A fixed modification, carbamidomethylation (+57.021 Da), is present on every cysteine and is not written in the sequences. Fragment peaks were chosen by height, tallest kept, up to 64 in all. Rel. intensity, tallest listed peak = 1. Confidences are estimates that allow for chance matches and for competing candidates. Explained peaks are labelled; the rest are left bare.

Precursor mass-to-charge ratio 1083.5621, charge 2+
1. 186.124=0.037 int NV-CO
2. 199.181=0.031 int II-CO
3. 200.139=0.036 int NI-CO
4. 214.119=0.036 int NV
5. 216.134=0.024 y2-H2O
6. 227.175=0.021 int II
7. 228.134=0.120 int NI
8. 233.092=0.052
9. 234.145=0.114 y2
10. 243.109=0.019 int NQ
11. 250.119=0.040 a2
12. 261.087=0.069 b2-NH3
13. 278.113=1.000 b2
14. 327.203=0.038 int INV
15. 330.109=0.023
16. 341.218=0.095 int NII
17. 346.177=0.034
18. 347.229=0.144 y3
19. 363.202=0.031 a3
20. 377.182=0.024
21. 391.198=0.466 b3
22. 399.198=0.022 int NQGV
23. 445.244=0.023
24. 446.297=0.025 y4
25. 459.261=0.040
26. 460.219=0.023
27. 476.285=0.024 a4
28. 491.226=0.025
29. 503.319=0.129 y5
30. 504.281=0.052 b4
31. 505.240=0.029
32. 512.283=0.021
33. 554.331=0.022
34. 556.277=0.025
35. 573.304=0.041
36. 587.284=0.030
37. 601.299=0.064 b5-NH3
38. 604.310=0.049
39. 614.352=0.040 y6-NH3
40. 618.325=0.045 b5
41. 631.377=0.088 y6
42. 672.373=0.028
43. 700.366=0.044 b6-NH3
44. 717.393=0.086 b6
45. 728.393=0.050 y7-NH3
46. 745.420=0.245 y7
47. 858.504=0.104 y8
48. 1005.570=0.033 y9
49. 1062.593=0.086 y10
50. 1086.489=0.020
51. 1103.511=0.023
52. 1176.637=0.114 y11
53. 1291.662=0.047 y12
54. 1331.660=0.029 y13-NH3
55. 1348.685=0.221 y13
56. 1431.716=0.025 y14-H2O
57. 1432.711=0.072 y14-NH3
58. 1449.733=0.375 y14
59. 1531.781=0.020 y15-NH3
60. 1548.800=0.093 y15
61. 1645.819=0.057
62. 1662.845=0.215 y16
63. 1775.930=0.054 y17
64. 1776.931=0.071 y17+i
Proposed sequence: YNIINVTGDNGFINQGVLSK (confidence 0.99)
Monoisotopic mass: 2165.1117 Da
Precursor mass error: -0.9 ppm
Share of listed intensity explained: 89%
Backbone bonds with an ion: 17 of 19
From protein: UDP-glucose:glycoprotein glucosyltransferase, putative (EHI_015280, C4M0W6)
Taxon: Entamoeba histolytica
Neutral mass: 2165.110 Da

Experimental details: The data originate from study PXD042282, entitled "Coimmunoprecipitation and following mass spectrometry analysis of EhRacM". The analysed material came from Entamoeba histolytica HM-1:IMSS. Sample conditions: strain: HM-1:IMSS; material: trophozoites; genotype: HA-EhRacM overexpression; treatment: DSP crosslinking; medium: BIS medium; extract: anti-HA co-immunoprecipitation eluate. Digested with trypsin. The instrument was Orbitrap Fusion Lumos.